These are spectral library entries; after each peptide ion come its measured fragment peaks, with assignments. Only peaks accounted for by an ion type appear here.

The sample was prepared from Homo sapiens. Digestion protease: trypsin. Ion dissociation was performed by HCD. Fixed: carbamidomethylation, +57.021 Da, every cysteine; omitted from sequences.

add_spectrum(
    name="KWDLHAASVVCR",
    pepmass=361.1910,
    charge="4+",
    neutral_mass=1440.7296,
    ions=[(110.073,681,"Imm-H"),(133.043,342,"Imm-C(cam)"),(143.083,135,"internal AA"),(158.093,293,"b2^2"),(159.094,206,"Imm-W"),(175.119,1329,"y1"),(217.613,706,"y3^2"),(251.152,135,"internal LH"),(260.108,157,"internal VC"),(317.140,136,"y2-H2O"),(318.123,1070,"y2-NH3"),(332.166,418,"b5-NH3^2"),(335.150,10000,"y2"),(340.680,1801,"b5^2"),(367.683,278,"b6-NH3^2"),(376.199,1665,"b6^2"),(402.710,138,"b7-H2O^2"),(403.208,261,"b7-NH3^2"),(411.717,1921,"b7^2"),(430.209,381,"b3"),(434.219,3901,"y3"),(446.228,4431,"b8-H2O^2"),(455.234,2900,"b8^2"),(495.763,689,"b9-H2O^2"),(504.770,349,"b9^2"),(543.294,311,"b4"),(680.351,463,"b5"),(891.454,446,"b8-H2O"),(909.459,430,"b8")]
)
ID confidence: confident

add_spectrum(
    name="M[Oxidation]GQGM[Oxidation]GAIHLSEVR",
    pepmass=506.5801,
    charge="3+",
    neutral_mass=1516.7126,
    ions=[(110.072,4050,"Imm-H"),(141.066,1432,"b2-CH4SO"),(158.093,707,"y1-NH3"),(175.120,1542,"y1"),(177.070,1663,"a2"),(205.065,2546,"b2"),(251.151,600,"internal IH"),(269.125,1169,"b3-CH4SO"),(274.188,5625,"y2"),(316.097,1136,"b3-NH3"),(333.124,2010,"b3"),(370.707,4316,"y6^2"),(427.250,1093,"y7^2"),(462.768,788,"y8^2"),(485.247,10000,"precursor-CH4SO^3"),(490.264,4924,"y4"),(491.278,4929,"y9^2"),(500.905,1055,"precursor-NH3^3"),(532.797,706,"y10-CH4SO^2"),(561.308,3306,"y11-CH4SO^2"),(564.797,1387,"y10^2"),(593.307,7700,"y11^2"),(601.237,677,"b7-CH4SO"),(603.347,6357,"y5"),(648.329,674,"y12-H2O^2"),(648.824,2231,"y12-NH3^2"),(653.848,1400,"y13-CH4SO^2"),(657.339,825,"y12^2"),(685.845,2434,"y13^2"),(714.326,928,"b8-CH4SO"),(740.406,5137,"y6"),(853.490,1735,"y7"),(981.549,1221,"y9")]
)
ID confidence: confident